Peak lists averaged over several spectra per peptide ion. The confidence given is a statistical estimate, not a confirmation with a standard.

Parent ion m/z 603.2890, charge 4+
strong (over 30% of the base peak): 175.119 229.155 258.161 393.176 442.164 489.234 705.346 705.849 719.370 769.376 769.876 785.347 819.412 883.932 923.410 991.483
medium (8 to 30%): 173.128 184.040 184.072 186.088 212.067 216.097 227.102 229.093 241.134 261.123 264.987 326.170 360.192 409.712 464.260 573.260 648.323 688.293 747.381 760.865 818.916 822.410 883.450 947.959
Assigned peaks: 819.412 (y13++), 769.876 (y12++), 883.932 (y14++), 705.849 (y11++), 175.119 (y1+), 991.483 (y16++), 229.093 (b2+), 760.865 (y12-H2O++), 212.067 (b2-NH3+), 947.959 (y15++), 648.323 (y10++)
ID: NNSLSQEVQN(deam)AQHQREELER [90%]
Modifications: deamidation on N10
Molecular formula: C96H156N34O39
Theoretical neutral mass: 2409.1269 Da
Protein: Cell division protein ZapB (zapB, P0AF36)
Protein positions: 36-55
Residues whose order the peaks leave open: S3-L4, A11-E19

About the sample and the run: Sample species: Escherichia coli. MS2 fragmentation method: HCD.